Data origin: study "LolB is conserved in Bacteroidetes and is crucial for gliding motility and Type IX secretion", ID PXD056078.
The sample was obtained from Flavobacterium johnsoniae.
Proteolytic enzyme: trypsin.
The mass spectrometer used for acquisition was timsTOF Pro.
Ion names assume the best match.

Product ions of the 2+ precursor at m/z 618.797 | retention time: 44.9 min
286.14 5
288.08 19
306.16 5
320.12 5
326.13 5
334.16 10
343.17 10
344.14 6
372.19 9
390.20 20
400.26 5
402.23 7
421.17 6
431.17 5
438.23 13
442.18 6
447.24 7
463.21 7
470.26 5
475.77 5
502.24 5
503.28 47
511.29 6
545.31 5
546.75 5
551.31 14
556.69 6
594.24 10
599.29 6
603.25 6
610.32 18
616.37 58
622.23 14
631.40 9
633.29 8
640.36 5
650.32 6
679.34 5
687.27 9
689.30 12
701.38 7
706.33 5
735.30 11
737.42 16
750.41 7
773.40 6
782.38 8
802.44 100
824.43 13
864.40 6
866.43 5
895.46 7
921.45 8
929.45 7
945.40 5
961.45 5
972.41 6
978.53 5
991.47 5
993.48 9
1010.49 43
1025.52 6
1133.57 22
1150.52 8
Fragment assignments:
b3+	288.08
y4+	390.20
y5+	503.28
y6+	616.37
y7+	802.44
b8-NH3+	945.40
First choice: DGDFWIIN[+0.9840]GAK
Match confidence: fairly confident
Formula: C57H81N13O18
Monoisotopic mass: 1235.5823 Da
Cleavages seen: 5 of 10
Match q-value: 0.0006
Neutral mass: 1235.579 Da
Order not shown by the fragments: D1-D3, N8-K11